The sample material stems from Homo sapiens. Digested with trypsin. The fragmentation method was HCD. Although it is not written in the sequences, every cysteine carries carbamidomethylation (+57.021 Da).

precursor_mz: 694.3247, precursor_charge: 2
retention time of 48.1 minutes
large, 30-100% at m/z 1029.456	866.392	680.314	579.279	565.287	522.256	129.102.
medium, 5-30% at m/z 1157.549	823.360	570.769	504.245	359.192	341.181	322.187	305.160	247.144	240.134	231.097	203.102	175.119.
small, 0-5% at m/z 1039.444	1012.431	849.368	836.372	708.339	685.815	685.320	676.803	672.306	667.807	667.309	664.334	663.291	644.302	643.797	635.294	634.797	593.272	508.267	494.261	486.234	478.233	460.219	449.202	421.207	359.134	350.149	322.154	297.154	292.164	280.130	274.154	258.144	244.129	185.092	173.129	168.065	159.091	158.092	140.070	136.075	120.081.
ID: TEKYWDGWFR (firm)
Chemical formula: C67H86N16O17 | Theoretical neutral mass: 1386.6357 Da | Mass error: -0.6 ppm | Protein match: Protein phosphatase methylesterase 1 (PPME1, Q9Y570) | Residues: 294-303 | Order taken from the database: none
Annotation: [(120.081, "F immonium"), (136.075, "Y immonium"), (158.092, "y1-17"), (159.091, "W immonium"), (175.119, "y1"), (203.102, "a2"), (231.097, "b2"), (240.134, "internal-EK-18"), (258.144, "internal-EK"), (292.164, "internal-KY"), (305.160, "y2-17"), (322.154, "internal-YW-28"), (322.187, "y2"), (341.181, "b3-18"), (350.149, "internal-YW"), (359.134, "internal-WDG"), (359.192, "b3"), (421.207, "internal-EKY"), (494.261, "a4"), (504.245, "b4-18"), (508.267, "y3"), (522.256, "b4"), (565.287, "y4"), (570.769, "y8-17(2+)"), (579.279, "y8(2+)"), (593.272, "internal-KYWD"), (634.797, "y9-18(2+)"), (635.294, "y9-18(2+) M+1"), (643.797, "y9(2+)"), (644.302, "y9(2+) M+1"), (663.291, "y5-17"), (680.314, "y5"), (685.320, "precursor-18(2+)"), (685.815, "precursor-17(2+)"), (708.339, "b5"), (823.360, "b6"), (849.368, "y6-17"), (866.392, "y6"), (1012.431, "y7-17"), (1029.456, "y7"), (1157.549, "y8")]